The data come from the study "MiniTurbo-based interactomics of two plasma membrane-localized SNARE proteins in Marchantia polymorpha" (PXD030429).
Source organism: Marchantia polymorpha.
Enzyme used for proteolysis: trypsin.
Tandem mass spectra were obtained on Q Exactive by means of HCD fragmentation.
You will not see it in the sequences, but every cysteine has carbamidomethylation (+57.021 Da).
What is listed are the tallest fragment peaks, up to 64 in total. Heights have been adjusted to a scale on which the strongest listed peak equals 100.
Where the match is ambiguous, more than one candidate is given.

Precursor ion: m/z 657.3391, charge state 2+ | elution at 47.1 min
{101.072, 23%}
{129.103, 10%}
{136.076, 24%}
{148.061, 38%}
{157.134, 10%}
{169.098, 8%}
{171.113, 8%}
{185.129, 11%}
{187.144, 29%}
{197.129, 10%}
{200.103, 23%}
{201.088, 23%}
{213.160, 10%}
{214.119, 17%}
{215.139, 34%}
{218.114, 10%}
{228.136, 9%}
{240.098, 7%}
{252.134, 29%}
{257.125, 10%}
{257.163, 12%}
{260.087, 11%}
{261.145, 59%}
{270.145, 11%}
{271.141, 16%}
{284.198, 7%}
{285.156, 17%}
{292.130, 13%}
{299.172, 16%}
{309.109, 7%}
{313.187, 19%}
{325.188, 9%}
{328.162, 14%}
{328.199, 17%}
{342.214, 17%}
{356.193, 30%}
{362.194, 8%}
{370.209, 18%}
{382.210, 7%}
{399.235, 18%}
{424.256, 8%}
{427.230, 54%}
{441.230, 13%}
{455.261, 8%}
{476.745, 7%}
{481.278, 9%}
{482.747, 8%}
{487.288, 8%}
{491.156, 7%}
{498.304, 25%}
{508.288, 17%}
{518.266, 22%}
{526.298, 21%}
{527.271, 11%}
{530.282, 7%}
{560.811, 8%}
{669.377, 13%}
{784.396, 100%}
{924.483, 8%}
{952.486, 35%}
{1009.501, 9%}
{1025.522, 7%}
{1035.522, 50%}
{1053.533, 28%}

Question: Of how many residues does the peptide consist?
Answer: Peptide length = 12 residues.

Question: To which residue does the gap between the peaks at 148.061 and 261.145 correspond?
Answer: Here the gap is 113.084, a match for leucine or isoleucine (L/I) with its residue mass of 113.084.

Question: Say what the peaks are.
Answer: 148.061 = y_1+ +E, 261.145 = y_2+ +L, 362.194 = y_3+ +T, 530.282 = y_5+ +PA, 185.129 = b_2+ +AL, 284.198 = b_3+ +V, 669.377 = b_6+ +RND, 784.396 = b_7+ +D, 441.230 = b_8++ +P, 952.486 = b_9+ +A, 476.745 = b_9++, 1053.533 = b_10+ +T, 527.271 = b_10++, 1035.522 = b_10-H2O+, 518.266 = b_10-H2O++, 157.134 = a_2+, 252.134 = internal PAT-H2O, 270.145 = internal PAT

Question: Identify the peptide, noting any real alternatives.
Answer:
1) ALVRNDDPATLE (confidence 99%)

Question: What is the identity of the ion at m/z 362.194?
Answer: That peak, m/z 362.194, is y_3+: the last 3 residues (TLE), charge 1+.

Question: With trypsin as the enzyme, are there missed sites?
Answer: n = 1; after R4.